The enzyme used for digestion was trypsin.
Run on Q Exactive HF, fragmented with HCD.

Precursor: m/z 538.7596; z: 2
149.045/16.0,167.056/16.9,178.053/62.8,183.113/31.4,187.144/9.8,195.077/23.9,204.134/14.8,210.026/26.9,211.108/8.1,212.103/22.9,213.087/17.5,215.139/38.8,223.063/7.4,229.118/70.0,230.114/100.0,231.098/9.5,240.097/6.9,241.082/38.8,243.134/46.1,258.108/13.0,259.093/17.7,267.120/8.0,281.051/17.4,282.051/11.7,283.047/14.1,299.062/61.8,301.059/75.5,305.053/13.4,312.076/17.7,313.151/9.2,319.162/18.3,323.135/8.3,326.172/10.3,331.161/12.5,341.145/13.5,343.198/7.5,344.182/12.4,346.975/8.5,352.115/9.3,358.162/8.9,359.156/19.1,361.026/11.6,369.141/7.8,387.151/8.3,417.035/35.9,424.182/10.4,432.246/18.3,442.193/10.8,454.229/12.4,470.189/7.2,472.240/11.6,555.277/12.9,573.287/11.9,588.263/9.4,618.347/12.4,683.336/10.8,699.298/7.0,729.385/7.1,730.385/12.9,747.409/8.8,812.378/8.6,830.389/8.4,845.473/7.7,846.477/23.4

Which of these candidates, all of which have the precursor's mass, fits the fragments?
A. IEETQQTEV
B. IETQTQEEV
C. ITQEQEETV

Answer B: IETQTQEEV. The counts of b and y ions that match are 2 for A, 5 for B and 3 for C.

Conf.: 98%
Interpreted peaks: 215.139 -> a2, 229.118 -> y2-H2O, 243.134 -> b2, 313.151 -> int. TQT-H2O, 326.172 -> b3-H2O, 331.161 -> int. TQT, 341.145 -> int. ETQ-H2O, 344.182 -> b3, 358.162 -> y3-H2O, 359.156 -> int. ETQ, 369.141 -> int. QEE-H2O, 387.151 -> int. QEE, 454.229 -> b4-H2O, 472.240 -> b4, 555.277 -> b5-H2O, 573.287 -> b5, 683.336 -> b6-H2O, 812.378 -> b7-H2O, 830.389 -> b7